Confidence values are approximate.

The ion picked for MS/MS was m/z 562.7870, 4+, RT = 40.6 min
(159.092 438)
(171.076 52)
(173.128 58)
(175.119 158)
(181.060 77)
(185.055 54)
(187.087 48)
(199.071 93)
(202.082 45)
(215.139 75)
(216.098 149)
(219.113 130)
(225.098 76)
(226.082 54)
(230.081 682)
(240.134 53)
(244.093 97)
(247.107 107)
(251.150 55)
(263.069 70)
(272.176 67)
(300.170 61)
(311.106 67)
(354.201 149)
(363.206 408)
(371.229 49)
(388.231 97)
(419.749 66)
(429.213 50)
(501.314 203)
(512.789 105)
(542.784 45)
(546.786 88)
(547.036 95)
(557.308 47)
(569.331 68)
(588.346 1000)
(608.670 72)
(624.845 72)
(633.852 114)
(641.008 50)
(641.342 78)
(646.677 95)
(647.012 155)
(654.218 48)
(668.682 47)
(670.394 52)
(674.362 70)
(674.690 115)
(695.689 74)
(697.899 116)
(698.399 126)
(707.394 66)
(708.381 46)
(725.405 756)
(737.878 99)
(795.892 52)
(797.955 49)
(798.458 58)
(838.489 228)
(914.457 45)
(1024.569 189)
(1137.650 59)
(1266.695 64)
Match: YM(ox)DNNSLKEIWLHSLNVR
Certainty: 99%
Modifications: oxidation on M2 | Chemical formula: C99H154N28O30S | Mass error: +3.7 ppm | Source protein: CRISPR-associated RAMP protein Csx10 (Cthe_2053, A3DH31) | Location: 312-329 | Taxon: Acetivibrio thermocellus | Precursor neutral mass: 2247.119 Da | Residues whose order the peaks leave open: D3-N5, S6-L7, N16-V17
Identified fragments:
159.09  immonium W
175.12  y1
202.08  internal-NS
225.10  internal-HS
247.11  b2-CH4SO
251.15  internal-LH
263.07  internal-M(ox)D
272.18  internal-IW-CO
300.17  internal-IW
311.11  b2
354.20  y6-H2O^2
363.21  y6^2
371.23  internal-LKE
388.23  y3
419.75  y7^2
429.21  internal-EIW
501.31  y4
512.79  y8^2
546.79  parent-CH4SO^4
547.04  parent-CH4SO^4 isotope
557.31  internal-KEIW
569.33  y9^2
588.35  y5
624.85  y10-H2O^2
633.85  y10^2
646.68  y16^3
647.01  y16^3 isotope
654.22  b5
695.69  y17^3
697.90  y11^2
698.40  y11^2 isotope
707.39  y6-H2O
708.38  y6-NH3
725.41  y6
797.96  y13^2
798.46  y13^2 isotope
838.49  y7
1024.57  y8
1137.65  y9
1266.70  y10

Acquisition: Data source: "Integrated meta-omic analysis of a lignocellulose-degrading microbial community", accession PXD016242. The sample: organism: SEM1b microbial consortium (Ruminiclostridium thermocellum, Coprothermobacter proteolyticus, Methanothermobacter thermautotrophicus and others); material: cells from culture; medium: spruce cellulose medium; time: 23 h. For digestion, trypsin was used. Setup: Q Exactive, HCD.